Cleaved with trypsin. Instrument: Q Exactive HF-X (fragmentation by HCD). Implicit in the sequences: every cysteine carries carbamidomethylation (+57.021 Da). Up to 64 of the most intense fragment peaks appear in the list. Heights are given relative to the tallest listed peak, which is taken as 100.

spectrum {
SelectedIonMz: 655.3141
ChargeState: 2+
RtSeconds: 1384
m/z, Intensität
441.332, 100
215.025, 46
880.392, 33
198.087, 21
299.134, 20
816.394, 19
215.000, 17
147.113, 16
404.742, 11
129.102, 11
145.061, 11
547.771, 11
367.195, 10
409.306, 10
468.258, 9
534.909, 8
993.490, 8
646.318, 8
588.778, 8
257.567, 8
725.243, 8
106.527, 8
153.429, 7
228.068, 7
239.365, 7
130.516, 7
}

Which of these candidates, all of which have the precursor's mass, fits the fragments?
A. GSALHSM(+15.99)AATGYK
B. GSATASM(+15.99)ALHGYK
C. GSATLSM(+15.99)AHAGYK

GSATLSM(+15.99)AHAGYK, labeled C.

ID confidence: near certain
Marked peaks:
880.39,y8
198.09,b3-H2O
299.13,b4-H2O
816.39,y8-CH4SO
147.11,y1
129.10,y1-H2O
145.06,b2
547.77,y10++
367.20,y3
993.49,y9
646.32,y6